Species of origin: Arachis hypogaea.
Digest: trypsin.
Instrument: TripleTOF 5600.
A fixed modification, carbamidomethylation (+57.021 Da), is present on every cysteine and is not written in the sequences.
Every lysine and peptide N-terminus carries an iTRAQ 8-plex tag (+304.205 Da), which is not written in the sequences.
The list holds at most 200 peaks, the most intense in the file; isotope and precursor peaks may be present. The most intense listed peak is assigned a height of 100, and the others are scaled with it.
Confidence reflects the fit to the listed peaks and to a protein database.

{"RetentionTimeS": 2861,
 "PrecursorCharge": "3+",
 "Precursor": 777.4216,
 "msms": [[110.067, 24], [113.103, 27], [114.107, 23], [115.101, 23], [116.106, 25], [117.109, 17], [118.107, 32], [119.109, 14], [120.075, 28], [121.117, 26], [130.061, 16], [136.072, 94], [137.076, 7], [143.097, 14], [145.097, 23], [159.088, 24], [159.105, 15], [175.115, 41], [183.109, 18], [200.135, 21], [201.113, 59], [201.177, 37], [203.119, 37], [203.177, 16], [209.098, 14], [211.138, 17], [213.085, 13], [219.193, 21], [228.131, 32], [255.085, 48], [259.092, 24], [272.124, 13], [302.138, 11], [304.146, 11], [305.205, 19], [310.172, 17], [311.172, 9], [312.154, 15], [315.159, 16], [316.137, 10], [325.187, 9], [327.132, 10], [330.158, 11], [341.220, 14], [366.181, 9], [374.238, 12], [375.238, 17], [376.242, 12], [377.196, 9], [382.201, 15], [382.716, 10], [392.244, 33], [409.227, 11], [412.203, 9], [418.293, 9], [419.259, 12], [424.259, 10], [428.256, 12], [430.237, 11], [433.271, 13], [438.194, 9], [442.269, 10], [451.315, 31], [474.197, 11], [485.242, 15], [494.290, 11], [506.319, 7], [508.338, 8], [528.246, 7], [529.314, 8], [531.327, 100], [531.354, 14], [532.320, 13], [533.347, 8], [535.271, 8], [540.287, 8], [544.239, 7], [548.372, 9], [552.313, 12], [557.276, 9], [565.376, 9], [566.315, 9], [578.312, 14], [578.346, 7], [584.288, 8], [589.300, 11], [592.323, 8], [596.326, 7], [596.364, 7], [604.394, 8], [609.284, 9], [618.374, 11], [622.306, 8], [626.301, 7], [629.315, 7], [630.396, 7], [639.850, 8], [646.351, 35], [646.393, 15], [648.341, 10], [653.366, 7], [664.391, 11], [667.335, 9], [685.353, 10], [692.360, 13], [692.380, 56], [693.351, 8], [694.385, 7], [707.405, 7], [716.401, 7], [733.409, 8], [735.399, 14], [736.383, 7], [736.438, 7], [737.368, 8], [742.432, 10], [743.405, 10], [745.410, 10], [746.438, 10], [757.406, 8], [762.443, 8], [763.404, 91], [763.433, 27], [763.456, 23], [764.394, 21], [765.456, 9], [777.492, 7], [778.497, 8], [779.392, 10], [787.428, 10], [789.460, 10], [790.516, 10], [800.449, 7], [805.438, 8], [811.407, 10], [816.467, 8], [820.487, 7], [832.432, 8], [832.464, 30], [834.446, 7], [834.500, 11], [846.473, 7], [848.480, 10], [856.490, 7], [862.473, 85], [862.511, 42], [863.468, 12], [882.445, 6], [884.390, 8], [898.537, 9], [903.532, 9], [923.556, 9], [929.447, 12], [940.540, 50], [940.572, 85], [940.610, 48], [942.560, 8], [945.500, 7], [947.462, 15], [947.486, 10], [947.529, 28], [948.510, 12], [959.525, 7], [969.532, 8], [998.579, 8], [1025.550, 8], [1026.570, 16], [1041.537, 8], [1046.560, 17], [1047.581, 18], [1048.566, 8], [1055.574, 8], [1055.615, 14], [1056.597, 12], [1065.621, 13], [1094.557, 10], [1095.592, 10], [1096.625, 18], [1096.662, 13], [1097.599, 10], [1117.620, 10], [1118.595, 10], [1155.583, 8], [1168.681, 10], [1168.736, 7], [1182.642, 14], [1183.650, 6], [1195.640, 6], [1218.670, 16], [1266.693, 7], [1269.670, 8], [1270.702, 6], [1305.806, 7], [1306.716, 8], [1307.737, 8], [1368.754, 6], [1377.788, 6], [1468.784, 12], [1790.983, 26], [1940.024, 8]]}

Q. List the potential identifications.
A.
  SWNAVYSTAVDSVDGVVTR 99%

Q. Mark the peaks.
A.
| m/z | ion |
|---|---|
| 375.238 | y3 |
| 531.327 | y5 |
| 646.351 | y6 |
| 745.410 | y7 |
| 832.464 | y8 |
| 947.486 | y9 |
| 1046.560 | y10 |
| 392.244 | b1 |
| 692.360 | b3 |
| 763.404 | b4 |
| 862.473 | b5 |
| 1025.550 | b6 |
| 629.315 | y6-NH3 |
| 811.407 | y16-NH3++ |
| 1094.557 | b7-H2O |
| 272.124 | internal VDG |
| 113.103 | tag reporter |
| 114.107 | tag reporter |
| 116.106 | tag reporter |
| 117.109 | tag reporter |
| 118.107 | tag reporter |
| 119.109 | tag reporter |
| 121.117 | tag reporter |